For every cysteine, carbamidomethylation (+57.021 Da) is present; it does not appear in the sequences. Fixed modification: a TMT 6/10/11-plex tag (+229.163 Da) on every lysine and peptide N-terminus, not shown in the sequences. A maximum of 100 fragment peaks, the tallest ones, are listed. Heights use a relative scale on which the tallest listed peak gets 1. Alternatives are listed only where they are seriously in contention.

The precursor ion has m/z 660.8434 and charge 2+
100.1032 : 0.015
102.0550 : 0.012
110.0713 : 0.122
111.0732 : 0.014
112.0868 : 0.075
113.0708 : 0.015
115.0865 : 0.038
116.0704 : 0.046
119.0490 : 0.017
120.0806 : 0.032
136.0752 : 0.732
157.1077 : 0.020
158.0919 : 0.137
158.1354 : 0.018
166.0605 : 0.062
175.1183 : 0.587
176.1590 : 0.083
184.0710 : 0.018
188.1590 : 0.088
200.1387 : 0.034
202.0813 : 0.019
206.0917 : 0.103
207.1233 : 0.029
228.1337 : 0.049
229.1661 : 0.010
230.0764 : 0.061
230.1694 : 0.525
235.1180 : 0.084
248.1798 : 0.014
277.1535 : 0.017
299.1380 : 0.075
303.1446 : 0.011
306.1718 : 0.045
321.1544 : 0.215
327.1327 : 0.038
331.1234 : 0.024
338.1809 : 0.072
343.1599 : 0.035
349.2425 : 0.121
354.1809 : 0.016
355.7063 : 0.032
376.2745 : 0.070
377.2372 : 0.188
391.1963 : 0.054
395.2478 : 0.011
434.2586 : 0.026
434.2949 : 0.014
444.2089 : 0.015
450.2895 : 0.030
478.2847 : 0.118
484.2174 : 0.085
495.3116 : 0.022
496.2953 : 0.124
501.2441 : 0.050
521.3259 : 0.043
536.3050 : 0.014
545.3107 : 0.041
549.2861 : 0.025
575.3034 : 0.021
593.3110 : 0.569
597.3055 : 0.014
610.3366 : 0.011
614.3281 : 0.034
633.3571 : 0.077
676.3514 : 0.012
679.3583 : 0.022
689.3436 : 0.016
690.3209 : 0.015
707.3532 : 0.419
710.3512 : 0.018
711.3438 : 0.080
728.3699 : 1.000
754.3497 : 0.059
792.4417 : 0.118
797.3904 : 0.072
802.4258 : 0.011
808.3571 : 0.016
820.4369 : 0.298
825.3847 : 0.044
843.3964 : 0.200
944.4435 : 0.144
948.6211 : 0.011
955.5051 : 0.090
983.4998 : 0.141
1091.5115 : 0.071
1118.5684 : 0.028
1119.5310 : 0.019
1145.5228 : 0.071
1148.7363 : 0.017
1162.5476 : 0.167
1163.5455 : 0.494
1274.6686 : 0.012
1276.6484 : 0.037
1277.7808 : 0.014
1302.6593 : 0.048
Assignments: y1 +R at 175.1183, y2 +Y at 338.1809, y3 +Y at 501.2441, y4 +L at 614.3281, y5 +N at 728.3699, y6 +N[Deamidated] at 843.3964, y7 +T at 944.4435, b1 +F at 377.2372, b2 +T at 478.2847, b3 +N[Deamidated] at 593.3110, b4 +N at 707.3532, b5 +L at 820.4369, b6 +Y at 983.4998, y1-H2O at 157.1077, y1-NH3 at 158.0919, y2-NH3 at 321.1544, y3-NH3 at 484.2174, y4-NH3 at 597.3055, y5-NH3 at 711.3438, b3-H2O at 575.3034, b4-H2O at 689.3436, b4-NH3 at 690.3209, b5-H2O at 802.4258, a1 at 349.2425, a2 at 450.2895, a4 at 679.3583, a5 at 792.4417, a6 at 955.5051, int(NL-CO) at 200.1387, int(N[Deamidated]N-CO) at 202.0813, int(NL) at 228.1337, int(N[Deamidated]N) at 230.0764, int(LY) at 277.1535, int(YY-CO) at 299.1380, int(YY) at 327.1327, int(TN[Deamidated]N) at 331.1234, int(N[Deamidated]NL) at 343.1599, int(NLY) at 391.1963, int(TN[Deamidated]NL) at 444.2089, imm. R-NH3 at 112.0868, imm. F at 120.0806, imm. Y at 136.0752, tag ion at 230.1694
Peptide call: FTN[Deamidated]NLYYR
ID confidence: confident, 99%
Monoisotopic mass: 1319.6713 Da; Intensity explained: 72%; Backbone bonds with an ion: 7 of 7; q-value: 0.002; Protein: Tudor domain-containing protein (NEMVEDRAFT_v1g248415, A7T0X8); Residues: 185-192; Observed mass: 1319.672 Da

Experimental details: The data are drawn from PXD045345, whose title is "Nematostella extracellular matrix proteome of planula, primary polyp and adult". The sample was sourced from Nematostella vectensis. Experimental condition: material: decellularized mesoglea (extracellular matrix). The digestion used trypsin. MS used: Q Exactive.